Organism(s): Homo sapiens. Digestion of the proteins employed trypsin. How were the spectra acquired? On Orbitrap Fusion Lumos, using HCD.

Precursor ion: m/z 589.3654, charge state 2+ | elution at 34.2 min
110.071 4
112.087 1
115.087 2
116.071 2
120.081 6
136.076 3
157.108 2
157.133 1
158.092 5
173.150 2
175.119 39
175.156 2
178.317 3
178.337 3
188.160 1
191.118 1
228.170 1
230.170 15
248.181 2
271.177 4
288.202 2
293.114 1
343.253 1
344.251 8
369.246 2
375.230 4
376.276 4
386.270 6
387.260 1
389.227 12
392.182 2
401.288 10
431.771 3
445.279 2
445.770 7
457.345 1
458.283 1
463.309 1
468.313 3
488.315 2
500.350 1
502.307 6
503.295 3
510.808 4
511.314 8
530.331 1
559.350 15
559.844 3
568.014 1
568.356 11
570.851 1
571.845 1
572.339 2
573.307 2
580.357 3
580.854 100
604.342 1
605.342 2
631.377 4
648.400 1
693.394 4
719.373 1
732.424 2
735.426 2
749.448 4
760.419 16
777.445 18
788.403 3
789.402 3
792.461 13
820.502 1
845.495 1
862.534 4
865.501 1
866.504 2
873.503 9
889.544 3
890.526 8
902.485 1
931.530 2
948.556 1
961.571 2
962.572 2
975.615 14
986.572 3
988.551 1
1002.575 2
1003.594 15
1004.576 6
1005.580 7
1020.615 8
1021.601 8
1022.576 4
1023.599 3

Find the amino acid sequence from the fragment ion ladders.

The neutral mass calculated from the precursor m/z 589.3654 and charge 2+ is 1176.716 Da.

The y series goes from the C-terminus, and its starting value is water plus a proton (19.018):
y1 175.119: +156.101 = R
y2 288.202: +113.083 = L/I
y3 401.288: +113.086 = L/I
y4 530.331: +129.043 = E
y5 693.394: +163.063 = Y
y6 792.461: +99.067 = V
From the last y ion up to MH+: 385.26 = R with the terminal +229.16

b series, N-terminal residue first, counted from a proton (1.007):
b1 386.270: +385.263 = R with the terminal +229.16
b3 648.400: +262.130 = a gap that could be V + Y
b4 777.445: +129.045 = E
b5 890.526: +113.081 = L/I
b6 1003.594: +113.068 = L/I
Whole peptide (MH+, less water) minus the last b ion: 156.12 = R

Sequence matched: [TMT6plex]-RVYEILR (theoretical mass 1176.718 Da). The steps do not tell L from I, so the letters chosen there are not shown by the ladders.

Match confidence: 0.99
Peak assignments:
ion	m/z
immonium R-NH3	112.087
immonium Y	136.076
y1-H2O	157.108
y1-NH3	158.092
y1	175.119
whole tag	230.170
y2-NH3	271.177
y2	288.202
int YE	293.114
b1	386.270
b4++	389.227
int VYE	392.182
y3	401.288
b5++	445.770
a2	457.345
b2-NH3	468.313
b6++	502.307
y4	530.331
precursor-H2O++	580.357
precursor-NH3++	580.854
b3-NH3	631.377
b3	648.400
y5	693.394
a4	749.448
b4-NH3	760.419
b4	777.445
y6	792.461
a5	862.534
b5-NH3	873.503
b5	890.526
a6	975.615
b6-NH3	986.572
b6	1003.594